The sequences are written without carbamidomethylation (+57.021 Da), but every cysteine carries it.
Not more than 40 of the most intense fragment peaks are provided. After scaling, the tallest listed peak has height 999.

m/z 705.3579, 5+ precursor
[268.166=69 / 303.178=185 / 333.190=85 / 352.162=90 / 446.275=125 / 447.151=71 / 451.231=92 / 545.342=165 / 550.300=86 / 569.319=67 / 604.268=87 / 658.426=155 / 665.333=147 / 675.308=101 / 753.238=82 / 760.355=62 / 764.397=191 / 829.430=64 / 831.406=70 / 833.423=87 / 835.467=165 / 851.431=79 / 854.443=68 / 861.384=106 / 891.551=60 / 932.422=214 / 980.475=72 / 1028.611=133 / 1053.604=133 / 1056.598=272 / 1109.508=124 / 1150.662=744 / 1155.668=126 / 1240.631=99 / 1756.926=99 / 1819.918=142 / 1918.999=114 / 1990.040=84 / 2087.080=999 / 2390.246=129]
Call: VDHVVDVSEELDVPAVLLRPDGHVAWAGEDQR, 0.99
Bond coverage: 17 of 31; Measured neutral mass: 3521.753 Da; Residues the ladder does not order: V1-H3, L11-V13, L17-V24, G28-D30, Q31-R32
Peak identities:
268.166: internal VPA
303.178: y2
352.162: b3
451.231: b4
550.300: b5
604.268: y5
665.333: b6
675.308: y6
764.397: b7
833.423: b8-18
851.431: b8
861.384: y7
932.422: y8
980.475: b9
1109.508: b10
1819.918: y16
1918.999: y17
1990.040: y18
2087.080: y19

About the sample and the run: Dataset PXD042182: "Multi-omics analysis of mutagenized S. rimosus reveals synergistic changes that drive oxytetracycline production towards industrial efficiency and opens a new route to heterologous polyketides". Species sampled: Streptomyces rimosus subsp. rimosus. Sample details: material: cells. Proteins were cut into peptides with trypsin. Instrument | Q Exactive HF. Charge deconvolution was applied to those fragments whose charge was readable.